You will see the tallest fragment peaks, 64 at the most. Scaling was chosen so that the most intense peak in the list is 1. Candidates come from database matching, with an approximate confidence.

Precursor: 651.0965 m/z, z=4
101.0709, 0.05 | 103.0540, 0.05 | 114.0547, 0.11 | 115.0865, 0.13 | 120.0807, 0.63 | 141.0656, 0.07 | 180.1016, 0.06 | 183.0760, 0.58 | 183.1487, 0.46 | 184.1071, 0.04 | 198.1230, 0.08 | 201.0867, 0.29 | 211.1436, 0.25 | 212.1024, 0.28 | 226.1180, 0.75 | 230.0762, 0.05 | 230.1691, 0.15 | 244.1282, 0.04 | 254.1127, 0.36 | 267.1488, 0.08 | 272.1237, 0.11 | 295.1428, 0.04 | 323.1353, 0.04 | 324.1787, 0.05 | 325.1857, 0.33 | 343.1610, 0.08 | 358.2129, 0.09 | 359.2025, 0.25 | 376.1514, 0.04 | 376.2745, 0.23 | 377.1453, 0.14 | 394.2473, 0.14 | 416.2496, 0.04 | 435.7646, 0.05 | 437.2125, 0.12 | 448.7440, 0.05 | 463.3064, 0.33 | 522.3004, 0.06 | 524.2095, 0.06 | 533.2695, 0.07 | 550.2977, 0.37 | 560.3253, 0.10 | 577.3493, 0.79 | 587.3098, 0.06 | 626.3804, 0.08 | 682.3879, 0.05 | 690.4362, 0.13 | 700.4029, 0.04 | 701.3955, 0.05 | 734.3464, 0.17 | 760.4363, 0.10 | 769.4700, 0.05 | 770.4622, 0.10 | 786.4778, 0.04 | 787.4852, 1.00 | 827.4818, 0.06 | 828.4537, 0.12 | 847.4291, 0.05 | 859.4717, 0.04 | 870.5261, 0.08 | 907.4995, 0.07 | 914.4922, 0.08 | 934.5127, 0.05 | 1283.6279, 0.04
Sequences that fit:
1) (+42.01)-ASAPQPNLPLFFNDLM(+15.99)PLNSK(+229.16) [90%]
Formula: C116[13C]4H186N27[15N]O34S; Monoisotopic mass: 2600.3512 Da; Error: +2.2 ppm; Matched intensity: 83%; Cleavages seen: 9 of 20; Protein: Multidrug transporter (D0Y83_12385, A0A3T1CJI1); Protein's organism: Qipengyuania flava; Order not fixed by the main ion series: P4-L15
Annotated peaks: [(101.07, "Q immonium"), (114.05, "b1"), (120.08, "F immonium"), (183.08, "b2-H2O"), (183.15, "int. LP-CO"), (184.11, "int. PN-CO"), (198.12, "int. PQ-CO"), (201.09, "b2"), (211.14, "int. LP"), (212.10, "int. PN"), (226.12, "int. PQ"), (230.08, "int. ND"), (230.17, "whole tag"), (244.13, "a3"), (254.11, "b3-H2O"), (267.15, "int. FF-CO"), (272.12, "b3"), (295.14, "int. FF"), (325.19, "int. PNL"), (343.16, "int. NDL"), (358.21, "int. PLF"), (376.15, "int. DLM(+15.99)"), (376.27, "y1"), (377.15, "int. FND"), (394.25, "y5 2+"), (437.21, "int. PQPN"), (463.31, "y2"), (524.21, "int. FFND"), (550.30, "int. PQPNL"), (560.33, "y3-NH3"), (577.35, "y3"), (682.39, "int. PNLPLF"), (690.44, "y4"), (734.35, "int. PLFFND"), (769.47, "y5-H2O"), (770.46, "y5-NH3"), (787.49, "y5"), (870.53, "y6-CH4SO"), (934.51, "y6")]
Probable second peptide in the scan: (+229.16)-WPISNSPLGALLDPSR (3+, m/z 651.37): y3 359.20, y5 587.31, b3 626.38, y8 828.45, b6 914.49

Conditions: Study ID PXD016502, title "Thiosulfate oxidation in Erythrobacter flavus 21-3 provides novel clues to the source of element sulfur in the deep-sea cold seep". The analysed material came from Qipengyuania flava. Recorded for this sample: strain: 21-3; genome: CP032228; material: cells; genotype: wild type; medium: 2216E marine broth in artificial seawater. The peptides come from proteins digested with trypsin. Data were collected with HCD fragmentation on Q Exactive Plus.